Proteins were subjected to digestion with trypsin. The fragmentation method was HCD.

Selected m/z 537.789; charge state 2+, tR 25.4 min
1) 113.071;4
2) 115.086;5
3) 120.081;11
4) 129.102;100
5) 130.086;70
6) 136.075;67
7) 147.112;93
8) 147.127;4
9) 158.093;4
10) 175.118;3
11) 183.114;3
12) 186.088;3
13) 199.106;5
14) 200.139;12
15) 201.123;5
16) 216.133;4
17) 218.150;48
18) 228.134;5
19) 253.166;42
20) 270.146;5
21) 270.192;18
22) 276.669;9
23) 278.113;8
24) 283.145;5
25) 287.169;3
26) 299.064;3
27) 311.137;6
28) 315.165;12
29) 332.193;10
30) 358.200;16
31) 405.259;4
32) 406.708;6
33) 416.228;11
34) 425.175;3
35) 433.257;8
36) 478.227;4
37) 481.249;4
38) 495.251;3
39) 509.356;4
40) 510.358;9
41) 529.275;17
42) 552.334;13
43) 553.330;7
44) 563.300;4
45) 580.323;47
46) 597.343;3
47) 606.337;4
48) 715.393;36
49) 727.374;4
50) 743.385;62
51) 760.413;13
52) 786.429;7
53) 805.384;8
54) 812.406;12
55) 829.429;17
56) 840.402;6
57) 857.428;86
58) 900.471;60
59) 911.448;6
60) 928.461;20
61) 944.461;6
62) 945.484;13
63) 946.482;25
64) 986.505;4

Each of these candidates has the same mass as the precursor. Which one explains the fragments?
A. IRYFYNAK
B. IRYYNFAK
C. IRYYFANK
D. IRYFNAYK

Candidate A. Matched b and y ion counts: 12 for A, 8 for B, 8 for C and 8 for D.

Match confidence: 0.99
Matched peaks:
y1 147.11
y2 218.15
y3 332.19
y4 495.25
y6 805.38
y7^2+ 481.25
b2 270.19
b3 433.26
b4 580.32
b5 743.39
b6 857.43
b7 928.46
y1-H2O 129.10
y1-NH3 130.09
y2-H2O 200.14
y2-NH3 201.12
y3-NH3 315.17
y4-NH3 478.23
y7-NH3 944.46
b2-NH3 253.17
b3-NH3 416.23
b4-NH3 563.30
b6-NH3 840.40
b7-NH3 911.45
a3 405.26
a5 715.39
a6 829.43
a7 900.47
p-NH3^2+ 529.28
int. NA-CO 158.09
int. NA 186.09
int. YN 278.11
int. YF-CO 283.15
int. YF 311.14
imm F 120.08
imm Y 136.08